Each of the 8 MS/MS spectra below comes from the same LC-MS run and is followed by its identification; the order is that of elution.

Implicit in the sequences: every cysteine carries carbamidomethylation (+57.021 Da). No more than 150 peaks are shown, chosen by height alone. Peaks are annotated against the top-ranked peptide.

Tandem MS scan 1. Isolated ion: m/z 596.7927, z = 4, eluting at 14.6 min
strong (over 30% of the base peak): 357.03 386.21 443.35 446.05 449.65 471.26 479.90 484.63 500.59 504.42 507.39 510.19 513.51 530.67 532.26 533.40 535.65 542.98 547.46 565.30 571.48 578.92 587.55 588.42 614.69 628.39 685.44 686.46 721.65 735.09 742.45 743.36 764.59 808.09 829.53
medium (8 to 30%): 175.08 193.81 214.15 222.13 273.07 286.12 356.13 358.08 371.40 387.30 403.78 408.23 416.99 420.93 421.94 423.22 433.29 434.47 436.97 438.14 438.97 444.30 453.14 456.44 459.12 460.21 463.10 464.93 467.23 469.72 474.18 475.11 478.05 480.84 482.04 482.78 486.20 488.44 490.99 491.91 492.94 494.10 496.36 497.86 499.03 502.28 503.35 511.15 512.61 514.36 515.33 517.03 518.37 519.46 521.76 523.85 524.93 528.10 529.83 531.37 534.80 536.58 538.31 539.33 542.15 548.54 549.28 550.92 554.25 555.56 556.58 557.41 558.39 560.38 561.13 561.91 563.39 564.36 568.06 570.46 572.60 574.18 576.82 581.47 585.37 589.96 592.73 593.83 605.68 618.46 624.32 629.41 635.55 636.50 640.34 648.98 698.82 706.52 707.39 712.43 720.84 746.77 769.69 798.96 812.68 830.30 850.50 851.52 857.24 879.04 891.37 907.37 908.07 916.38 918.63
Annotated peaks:
m/z 443.35: y5+
m/z 742.45: y10+
m/z 735.09: b16++
m/z 628.39: y8+
m/z 386.21: y4+
m/z 571.48: y7+
m/z 685.44: y9+
m/z 829.53: y11+
m/z 743.36: y10+ isotope
m/z 444.30: y5+ isotope
m/z 850.50: b19++ or b8-NH3+
m/z 514.36: y6+
m/z 879.04: b20++
m/z 706.52: b15++
m/z 387.30: y4+ isotope
m/z 572.60: y7+ isotope
m/z 629.41: y8+ isotope
m/z 496.36: y6-H2O+
Peptide candidates:
- QNRRPGTGGKTGSGGGSSGGGGAGPGGR (99%)

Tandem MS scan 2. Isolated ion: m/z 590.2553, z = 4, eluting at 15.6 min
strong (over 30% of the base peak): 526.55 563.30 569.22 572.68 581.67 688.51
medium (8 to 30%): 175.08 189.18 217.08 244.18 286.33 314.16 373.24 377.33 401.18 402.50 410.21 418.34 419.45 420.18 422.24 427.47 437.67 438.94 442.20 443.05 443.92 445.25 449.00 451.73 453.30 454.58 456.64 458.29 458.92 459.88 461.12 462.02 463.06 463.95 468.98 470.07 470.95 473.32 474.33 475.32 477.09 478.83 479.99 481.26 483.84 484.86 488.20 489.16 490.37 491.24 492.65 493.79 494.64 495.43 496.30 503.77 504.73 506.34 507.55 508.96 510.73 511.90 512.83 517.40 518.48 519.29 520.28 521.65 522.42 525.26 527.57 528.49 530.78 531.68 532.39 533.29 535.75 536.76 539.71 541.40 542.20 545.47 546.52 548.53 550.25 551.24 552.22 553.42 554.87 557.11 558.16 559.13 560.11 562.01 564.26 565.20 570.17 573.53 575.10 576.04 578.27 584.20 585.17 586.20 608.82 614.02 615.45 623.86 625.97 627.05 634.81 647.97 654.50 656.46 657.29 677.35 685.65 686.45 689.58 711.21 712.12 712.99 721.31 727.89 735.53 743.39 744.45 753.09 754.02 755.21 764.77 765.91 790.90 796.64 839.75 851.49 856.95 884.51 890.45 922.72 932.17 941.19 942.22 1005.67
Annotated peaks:
m/z 688.51: y11++
m/z 175.08: b2+
m/z 753.09: y12++
m/z 422.24: y3+
m/z 1005.67: y17++
Peptide candidates:
- SSSSEDSSSEEEEGQRQPM[Oxidation]KK (99%)

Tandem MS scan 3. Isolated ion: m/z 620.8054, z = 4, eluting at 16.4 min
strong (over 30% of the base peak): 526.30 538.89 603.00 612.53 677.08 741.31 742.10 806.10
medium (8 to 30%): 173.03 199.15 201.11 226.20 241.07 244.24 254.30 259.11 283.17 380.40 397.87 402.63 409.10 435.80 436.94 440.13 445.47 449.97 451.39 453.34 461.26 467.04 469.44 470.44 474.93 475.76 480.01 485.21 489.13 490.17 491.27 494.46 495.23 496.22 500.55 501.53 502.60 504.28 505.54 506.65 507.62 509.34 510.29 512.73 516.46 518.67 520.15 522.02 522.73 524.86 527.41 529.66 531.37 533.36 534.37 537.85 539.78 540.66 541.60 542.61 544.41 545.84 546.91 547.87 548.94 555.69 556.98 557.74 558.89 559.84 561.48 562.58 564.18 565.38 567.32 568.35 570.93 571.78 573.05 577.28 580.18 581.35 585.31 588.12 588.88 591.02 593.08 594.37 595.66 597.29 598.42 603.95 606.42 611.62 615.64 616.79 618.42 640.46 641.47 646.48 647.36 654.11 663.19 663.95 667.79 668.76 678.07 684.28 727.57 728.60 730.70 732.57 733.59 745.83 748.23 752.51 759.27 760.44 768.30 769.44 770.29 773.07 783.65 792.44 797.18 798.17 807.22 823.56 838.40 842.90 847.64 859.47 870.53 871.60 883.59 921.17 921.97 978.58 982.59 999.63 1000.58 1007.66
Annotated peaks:
m/z 612.53: b11++
m/z 677.08: b12++
m/z 741.31: b13++
m/z 806.10: b14++
m/z 526.30: y5+
m/z 244.24: y2+
m/z 870.53: y8+
m/z 640.46: y6+
m/z 921.17: b16++
m/z 769.44: y7+
m/z 999.63: y9+
m/z 871.60: y8+ isotope
m/z 527.41: y5+ isotope
m/z 469.44: y4+
m/z 1007.66: b9+
m/z 770.29: y7+ isotope
m/z 1000.58: y9+ isotope
Peptide candidates:
- RRPPKGEEGSEEEETENGPKPK (99%)

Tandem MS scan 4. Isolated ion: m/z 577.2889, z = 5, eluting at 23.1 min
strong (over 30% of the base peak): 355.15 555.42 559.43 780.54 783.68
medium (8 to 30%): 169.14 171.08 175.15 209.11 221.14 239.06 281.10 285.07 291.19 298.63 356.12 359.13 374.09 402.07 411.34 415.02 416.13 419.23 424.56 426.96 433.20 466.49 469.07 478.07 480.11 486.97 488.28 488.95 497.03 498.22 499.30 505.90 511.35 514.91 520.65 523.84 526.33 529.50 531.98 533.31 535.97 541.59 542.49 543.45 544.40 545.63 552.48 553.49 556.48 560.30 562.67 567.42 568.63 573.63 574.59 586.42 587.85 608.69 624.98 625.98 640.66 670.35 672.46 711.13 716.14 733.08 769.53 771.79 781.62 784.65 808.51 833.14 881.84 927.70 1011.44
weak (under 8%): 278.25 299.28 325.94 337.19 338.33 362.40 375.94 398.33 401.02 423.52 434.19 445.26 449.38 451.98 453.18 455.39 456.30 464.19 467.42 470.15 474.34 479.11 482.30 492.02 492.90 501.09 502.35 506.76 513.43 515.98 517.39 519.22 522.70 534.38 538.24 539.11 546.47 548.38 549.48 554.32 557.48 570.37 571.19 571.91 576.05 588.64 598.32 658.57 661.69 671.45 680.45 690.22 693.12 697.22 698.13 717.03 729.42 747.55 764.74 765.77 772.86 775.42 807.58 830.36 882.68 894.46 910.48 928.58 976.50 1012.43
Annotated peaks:
m/z 555.42: y5+
m/z 783.68: y14++
m/z 556.48: y5+ isotope
m/z 670.35: y6+
m/z 733.08: y13++
m/z 175.15: y1+
m/z 359.13: y3+
m/z 833.14: y15++
m/z 894.46: y8+
m/z 671.45: y6+ isotope
Peptide candidates:
- QGPVSHSATQQPVTADKQQSHDPVSPR (99%)

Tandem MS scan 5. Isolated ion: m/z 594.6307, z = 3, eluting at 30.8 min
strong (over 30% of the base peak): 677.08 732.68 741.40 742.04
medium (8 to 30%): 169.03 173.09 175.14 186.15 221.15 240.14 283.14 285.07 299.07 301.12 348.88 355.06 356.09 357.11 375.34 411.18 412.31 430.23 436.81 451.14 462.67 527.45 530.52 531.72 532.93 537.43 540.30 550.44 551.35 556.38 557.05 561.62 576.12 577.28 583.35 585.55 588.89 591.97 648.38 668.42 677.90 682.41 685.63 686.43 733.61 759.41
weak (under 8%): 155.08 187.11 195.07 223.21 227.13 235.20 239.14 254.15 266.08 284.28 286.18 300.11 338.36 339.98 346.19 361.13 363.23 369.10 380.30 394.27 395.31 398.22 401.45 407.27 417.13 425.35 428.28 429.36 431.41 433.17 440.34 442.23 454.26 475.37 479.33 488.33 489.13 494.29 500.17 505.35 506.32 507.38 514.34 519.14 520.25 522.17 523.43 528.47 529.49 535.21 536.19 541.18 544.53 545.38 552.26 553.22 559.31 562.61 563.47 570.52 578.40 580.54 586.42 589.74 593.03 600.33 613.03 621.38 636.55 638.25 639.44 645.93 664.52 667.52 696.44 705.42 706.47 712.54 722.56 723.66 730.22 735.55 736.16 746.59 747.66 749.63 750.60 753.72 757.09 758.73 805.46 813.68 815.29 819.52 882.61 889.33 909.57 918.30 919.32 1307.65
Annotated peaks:
m/z 677.08: y11++
m/z 741.40: y12++
m/z 348.88: y5++
m/z 175.14: y1+
m/z 591.97: y9++
m/z 537.43: y13+++
m/z 283.14: b3-H2O+
m/z 527.45: y8++
m/z 588.89: prec-H2O+++
m/z 556.38: y14+++
m/z 462.67: y7++
m/z 430.23: b4+
m/z 648.38: y10++
m/z 540.30: y4+
m/z 301.12: b3+
m/z 173.09: b2+
m/z 696.44: y5+
m/z 600.33: b6+
Peptide candidates:
- DGKEGIEEIDRHVER (99%)

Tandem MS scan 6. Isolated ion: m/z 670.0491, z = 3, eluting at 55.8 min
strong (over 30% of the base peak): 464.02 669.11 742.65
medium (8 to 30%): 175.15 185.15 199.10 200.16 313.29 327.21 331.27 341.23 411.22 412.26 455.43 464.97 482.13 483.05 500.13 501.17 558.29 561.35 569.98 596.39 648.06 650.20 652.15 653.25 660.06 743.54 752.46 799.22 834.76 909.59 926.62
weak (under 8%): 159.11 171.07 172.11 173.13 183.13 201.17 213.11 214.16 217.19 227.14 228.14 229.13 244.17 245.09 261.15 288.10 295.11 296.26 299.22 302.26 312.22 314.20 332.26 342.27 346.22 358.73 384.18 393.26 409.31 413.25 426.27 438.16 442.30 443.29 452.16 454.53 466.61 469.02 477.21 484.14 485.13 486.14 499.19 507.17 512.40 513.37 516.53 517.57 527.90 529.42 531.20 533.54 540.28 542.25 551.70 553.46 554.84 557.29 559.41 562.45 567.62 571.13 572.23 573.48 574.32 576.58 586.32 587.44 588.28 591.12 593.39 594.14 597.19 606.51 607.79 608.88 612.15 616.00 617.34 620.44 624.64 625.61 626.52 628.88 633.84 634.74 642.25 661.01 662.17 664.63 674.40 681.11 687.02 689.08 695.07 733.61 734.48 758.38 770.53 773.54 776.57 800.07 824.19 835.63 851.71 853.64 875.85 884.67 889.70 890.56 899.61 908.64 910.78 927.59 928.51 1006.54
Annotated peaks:
m/z 464.02: y8++
m/z 742.65: y13++
m/z 185.15: a2+
m/z 926.62: y8+
m/z 412.26: b4+
m/z 331.27: y2+
m/z 799.22: y14++
m/z 341.23: b3+
m/z 834.76: y15++
m/z 313.29: a3+ or y2-H2O+
m/z 909.59: y8-NH3+
m/z 569.98: y10++
m/z 660.06: y12-H2O++
m/z 175.15: y1+
m/z 752.46: b7-NH3+
m/z 927.59: y8+ isotope
m/z 413.25: b4+ isotope
m/z 910.78: y8-NH3+ isotope
m/z 574.32: y4+
Peptide candidates:
- LVQAIFPTPDPAALKDRR (99%)

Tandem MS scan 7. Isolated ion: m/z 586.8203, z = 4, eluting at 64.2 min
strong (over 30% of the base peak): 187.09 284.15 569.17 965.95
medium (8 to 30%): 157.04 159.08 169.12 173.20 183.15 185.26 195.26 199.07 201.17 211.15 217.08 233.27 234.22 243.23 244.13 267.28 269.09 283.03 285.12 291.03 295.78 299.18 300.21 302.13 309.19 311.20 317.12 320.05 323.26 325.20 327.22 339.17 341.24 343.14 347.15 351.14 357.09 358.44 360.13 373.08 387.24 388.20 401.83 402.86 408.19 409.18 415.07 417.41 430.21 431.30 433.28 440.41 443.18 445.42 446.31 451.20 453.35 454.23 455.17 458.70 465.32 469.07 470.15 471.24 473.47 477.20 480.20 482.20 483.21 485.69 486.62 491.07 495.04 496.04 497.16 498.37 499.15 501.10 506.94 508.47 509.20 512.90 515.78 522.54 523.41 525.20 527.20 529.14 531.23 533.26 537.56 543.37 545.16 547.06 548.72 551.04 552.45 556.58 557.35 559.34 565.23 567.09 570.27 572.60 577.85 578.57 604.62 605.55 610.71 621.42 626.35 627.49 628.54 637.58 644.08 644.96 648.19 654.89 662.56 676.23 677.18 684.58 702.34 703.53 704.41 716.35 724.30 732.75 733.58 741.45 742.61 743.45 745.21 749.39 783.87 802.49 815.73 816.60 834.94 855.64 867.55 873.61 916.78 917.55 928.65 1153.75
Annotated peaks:
m/z 284.15: b3-H2O+
m/z 965.95: y17++
m/z 802.49: y7+
m/z 662.56: y12++
m/z 703.53: y6+
m/z 742.61: y13++
m/z 873.61: y15++
m/z 234.22: y2+
m/z 347.15: y3+
m/z 201.17: b2+
m/z 704.41: y6+ isotope
m/z 302.13: b3+
m/z 1153.75: y10+
Peptide candidates:
- LSTLPSDFCGLTHLVKLDLSK (99%)

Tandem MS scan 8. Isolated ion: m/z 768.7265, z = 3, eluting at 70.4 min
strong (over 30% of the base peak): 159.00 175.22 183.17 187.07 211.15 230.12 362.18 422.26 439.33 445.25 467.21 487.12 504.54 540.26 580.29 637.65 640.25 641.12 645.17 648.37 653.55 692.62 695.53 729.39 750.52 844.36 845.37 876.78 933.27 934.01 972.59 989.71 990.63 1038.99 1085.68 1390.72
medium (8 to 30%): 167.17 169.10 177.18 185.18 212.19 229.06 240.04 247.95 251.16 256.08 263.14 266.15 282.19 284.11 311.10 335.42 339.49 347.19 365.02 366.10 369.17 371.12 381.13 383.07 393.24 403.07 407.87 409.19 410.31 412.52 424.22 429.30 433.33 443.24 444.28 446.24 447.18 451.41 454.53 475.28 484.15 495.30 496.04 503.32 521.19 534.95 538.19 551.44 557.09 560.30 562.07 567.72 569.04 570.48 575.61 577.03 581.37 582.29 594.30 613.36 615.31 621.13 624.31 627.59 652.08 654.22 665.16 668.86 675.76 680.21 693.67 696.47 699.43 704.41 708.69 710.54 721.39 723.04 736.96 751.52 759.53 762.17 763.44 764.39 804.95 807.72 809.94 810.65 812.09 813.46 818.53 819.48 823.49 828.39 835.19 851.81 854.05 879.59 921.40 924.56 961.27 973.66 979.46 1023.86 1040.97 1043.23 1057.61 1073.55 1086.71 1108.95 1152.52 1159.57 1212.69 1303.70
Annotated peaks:
m/z 876.78: y15++
m/z 729.39: y6+
m/z 933.27: y16++ or b18++
m/z 844.36: y7+
m/z 972.59: y8+
m/z 1085.68: y9+
m/z 989.71: y17++
m/z 159.00: b2+
m/z 1390.72: y12+
m/z 175.22: y1+
m/z 845.37: y7+ isotope
m/z 422.26: y3-H2O+ or b5-H2O+
m/z 692.62: y18+++
m/z 230.12: b3+
m/z 1086.71: y9+ isotope
m/z 1073.55: y19++
m/z 973.66: y8+ isotope
m/z 1303.70: y11+
Peptide candidates:
- SAAPLLDVFSSMLKDTTSQHR (99%)

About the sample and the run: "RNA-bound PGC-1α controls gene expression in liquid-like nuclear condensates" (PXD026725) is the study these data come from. The sample derives from Mus musculus. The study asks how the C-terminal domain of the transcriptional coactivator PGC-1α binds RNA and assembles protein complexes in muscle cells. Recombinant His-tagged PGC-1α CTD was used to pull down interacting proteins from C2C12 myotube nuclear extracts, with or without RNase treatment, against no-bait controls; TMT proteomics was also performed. Proteolysis: trypsin. The fragment scans are low resolution (about ±0.5 m/z).